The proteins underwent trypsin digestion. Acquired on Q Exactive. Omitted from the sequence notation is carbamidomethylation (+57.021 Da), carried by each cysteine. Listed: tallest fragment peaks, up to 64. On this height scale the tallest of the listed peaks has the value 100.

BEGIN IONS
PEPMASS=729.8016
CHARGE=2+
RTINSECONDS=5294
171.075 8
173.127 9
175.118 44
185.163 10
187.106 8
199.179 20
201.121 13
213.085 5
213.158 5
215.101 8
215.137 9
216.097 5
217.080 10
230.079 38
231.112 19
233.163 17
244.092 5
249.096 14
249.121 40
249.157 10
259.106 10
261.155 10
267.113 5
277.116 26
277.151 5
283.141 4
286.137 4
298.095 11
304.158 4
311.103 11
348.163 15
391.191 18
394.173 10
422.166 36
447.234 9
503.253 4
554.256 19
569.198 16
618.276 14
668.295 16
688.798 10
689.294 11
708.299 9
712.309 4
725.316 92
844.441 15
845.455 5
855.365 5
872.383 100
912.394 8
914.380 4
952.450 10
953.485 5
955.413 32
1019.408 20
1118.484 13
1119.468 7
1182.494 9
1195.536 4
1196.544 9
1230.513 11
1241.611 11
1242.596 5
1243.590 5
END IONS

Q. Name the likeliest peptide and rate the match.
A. EFYM(ox)FGNYSER, almost certain

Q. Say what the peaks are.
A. 175.118 = y1, 217.080 = internal SE, 249.121 = a2, 259.106 = b2-H2O, 277.116 = b2, 304.158 = y2, 311.103 = internal YM(ox), 391.191 = y3, 422.166 = b3-H2O, 554.256 = y4, 569.198 = b4-H2O, 668.295 = y5, 725.316 = y6, 855.365 = y7-NH3, 872.383 = y7, 955.413 = y8-CH4SO, 1019.408 = y8, 1118.484 = y9-CH4SO

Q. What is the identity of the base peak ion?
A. The identity of the m/z 872.383 peak is y7: the last 7 residues (FGNYSER), charge 1+.

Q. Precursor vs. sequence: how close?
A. We calculate m/z 729.8034, so the error is -2.4 ppm.

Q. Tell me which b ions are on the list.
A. b2.

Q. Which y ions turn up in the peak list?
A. y1, y2, y3, y4, y5, y6, y7 and y8.